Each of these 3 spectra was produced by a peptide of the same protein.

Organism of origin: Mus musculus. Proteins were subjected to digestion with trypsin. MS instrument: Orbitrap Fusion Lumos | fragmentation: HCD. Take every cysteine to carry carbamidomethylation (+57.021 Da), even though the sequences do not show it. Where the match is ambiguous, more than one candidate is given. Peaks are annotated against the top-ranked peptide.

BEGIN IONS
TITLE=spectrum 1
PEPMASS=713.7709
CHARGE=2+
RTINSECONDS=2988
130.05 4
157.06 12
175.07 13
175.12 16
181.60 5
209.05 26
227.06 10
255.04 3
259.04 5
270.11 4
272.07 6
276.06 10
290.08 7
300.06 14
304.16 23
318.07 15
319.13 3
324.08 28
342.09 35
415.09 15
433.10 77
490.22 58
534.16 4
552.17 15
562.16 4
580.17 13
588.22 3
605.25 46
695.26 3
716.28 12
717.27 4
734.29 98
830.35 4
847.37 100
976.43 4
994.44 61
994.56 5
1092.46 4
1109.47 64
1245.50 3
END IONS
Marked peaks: a1 (130.05), y1 (175.12), CD internal (276.06), a2 (290.08), b2-H2O (300.06), y2 (304.16), b2 (318.07), b3-H2O (415.09), b3 (433.10), y4 (490.22), a4 (552.17), b4-H2O (562.16), b4 (580.17), y5-NH3 (588.22), y5 (605.25), y6-H2O (716.28), y6 (734.29), y7-NH3 (830.35), y7 (847.37), y8-H2O (976.43), y8 (994.44), y9 (1109.47)
Ranked matches: {"(ac)-DCDFLEDGEER": "85%", "something else": "15%"}

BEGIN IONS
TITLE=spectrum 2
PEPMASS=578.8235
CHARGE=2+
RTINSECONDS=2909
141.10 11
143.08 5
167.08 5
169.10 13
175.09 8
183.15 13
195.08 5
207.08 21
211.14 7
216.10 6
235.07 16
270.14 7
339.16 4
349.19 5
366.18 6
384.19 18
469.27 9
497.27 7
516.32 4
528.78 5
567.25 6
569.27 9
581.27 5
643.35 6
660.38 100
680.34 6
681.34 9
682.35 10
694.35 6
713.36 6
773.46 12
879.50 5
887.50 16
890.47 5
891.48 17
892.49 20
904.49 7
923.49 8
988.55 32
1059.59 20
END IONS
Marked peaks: a2 (141.10), b2 (169.10), IP-CO internal (183.15), IP internal (211.14), TN internal (216.10), b3 (270.14), b4-H2O (366.18), b4 (384.19), a5 (469.27), b5 (497.27), y5-NH3 (643.35), y5 (660.38), y6 (773.46), y7 (887.50), y8 (988.55), y9 (1059.59)
Ranked matches: {"PATNIPLQFR": "99%"}

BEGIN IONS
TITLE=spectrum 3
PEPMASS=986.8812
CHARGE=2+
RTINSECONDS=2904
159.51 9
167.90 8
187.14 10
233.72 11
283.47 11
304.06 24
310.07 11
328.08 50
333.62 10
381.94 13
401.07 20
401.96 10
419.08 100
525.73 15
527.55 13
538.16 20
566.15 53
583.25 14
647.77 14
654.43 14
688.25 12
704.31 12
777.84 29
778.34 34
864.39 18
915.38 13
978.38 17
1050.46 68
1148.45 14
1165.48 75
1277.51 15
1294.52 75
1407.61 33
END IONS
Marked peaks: b2 (304.06), b3-H2O (401.07), b3 (419.08), y9++ (525.73), a4 (538.16), b4 (566.15), y11++ (647.77), y12++ (704.31), y13++ (777.84), y13++ 13C (778.34), y7 (864.39), y15++ (915.38), p-NH3++ (978.38), y9 (1050.46), y10-NH3 (1148.45), y10 (1165.48), y11-NH3 (1277.51), y11 (1294.52), y12 (1407.61)
Ranked matches: {"(fo)-DCDFLEDGEERNCTGK": "85%", "something else": "15%"}

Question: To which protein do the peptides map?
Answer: Neutrophilic granule protein (Ngp, O08692).

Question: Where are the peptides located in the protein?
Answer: PATNIPLQFR (61-70), DCDFLEDGEER (86-96), DCDFLEDGEERNCTGK (86-101).

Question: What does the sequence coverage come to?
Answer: 16% of the sequence (26 out of 167 residues).